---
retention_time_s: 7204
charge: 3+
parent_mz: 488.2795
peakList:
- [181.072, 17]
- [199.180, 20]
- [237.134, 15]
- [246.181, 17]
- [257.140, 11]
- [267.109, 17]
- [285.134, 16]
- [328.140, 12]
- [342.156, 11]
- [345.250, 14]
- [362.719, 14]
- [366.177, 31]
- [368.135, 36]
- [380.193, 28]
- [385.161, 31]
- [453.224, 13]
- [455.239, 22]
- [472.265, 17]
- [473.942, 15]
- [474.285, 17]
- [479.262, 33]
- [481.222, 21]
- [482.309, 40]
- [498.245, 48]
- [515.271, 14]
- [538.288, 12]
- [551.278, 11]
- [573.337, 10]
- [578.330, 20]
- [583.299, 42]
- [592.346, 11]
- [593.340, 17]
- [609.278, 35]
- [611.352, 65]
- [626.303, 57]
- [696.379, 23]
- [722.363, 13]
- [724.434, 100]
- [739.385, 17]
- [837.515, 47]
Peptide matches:
1. [Carbamyl]-HFGLQILEHVVK: 99%
Formula: C68H107N19O17; Monoisotopic mass: 1461.8092 Da; Matched intensity: 69%; Neutral mass: 1461.817 Da
Annotation: 181.072 b1, 237.134 int. HV, 246.181 y2, 267.109 int. EH, 328.140 b2, 345.250 y3, 362.719 y6(2+), 366.177 int. EHV, 380.193 int. LEH, 385.161 b3, 474.285 y8-H2O(2+), 479.262 int. LEHV, 482.309 y4, 498.245 b4, 551.278 b9-NH3(2+), 593.340 y5-H2O, 609.278 b5-NH3, 611.352 y5, 626.303 b5, 722.363 b6-NH3, 724.434 y6, 739.385 b6, 837.515 y7

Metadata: The sample was taken from Homo sapiens. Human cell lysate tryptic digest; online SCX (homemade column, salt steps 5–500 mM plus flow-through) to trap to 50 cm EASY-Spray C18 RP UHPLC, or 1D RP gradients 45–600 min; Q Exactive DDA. Sample conditions: run type: fraction series; material: cell lysate tryptic digest; method: 2D SCX-RP UHPLC-MS/MS, long gradients; fraction: SCX 100 mM salt step. Proteins were subjected to digestion with trypsin. Fragmentation used: HCD.